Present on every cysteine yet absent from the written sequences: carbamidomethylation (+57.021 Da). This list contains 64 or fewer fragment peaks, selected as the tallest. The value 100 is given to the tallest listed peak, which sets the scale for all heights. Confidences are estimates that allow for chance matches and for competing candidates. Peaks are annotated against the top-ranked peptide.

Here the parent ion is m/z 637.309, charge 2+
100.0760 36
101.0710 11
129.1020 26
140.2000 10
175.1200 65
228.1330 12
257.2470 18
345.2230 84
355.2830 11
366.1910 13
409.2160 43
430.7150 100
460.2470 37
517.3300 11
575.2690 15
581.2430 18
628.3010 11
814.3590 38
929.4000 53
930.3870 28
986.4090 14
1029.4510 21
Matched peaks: 175.12 y_1 +R, 345.22 y_3 +GL, 460.25 y_4 +D, 575.27 y_5 +D, 366.19 y_6^2+ +R, 430.72 y_7^2+ +E, 228.13 b_2 +VQ, 814.36 b_7, 929.40 b_8 +D, 986.41 b_9 +G, 1029.45 y_9-NH3, 628.30 precursor-H2O^2+, 101.07 immonium Q
Sequences that fit:
#1 VQADERDDGLR - 99%
Elemental formula: C50H84N18O21 | Calculated mass: 1272.6058 Da | Matched intensity: 70% | Cleavages seen: 8 of 10 | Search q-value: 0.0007 | Precursor neutral mass: 1272.603 Da | Order not fixed by the main ion series: V1-Q2, A3-D4

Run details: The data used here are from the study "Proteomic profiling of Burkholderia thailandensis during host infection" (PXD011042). Species in the dataset: Homo sapiens and Burkholderia thailandensis. Sample details: extract: total lysate (input); fraction: gel band 9. Digested with trypsin. Instrument: Q Exactive.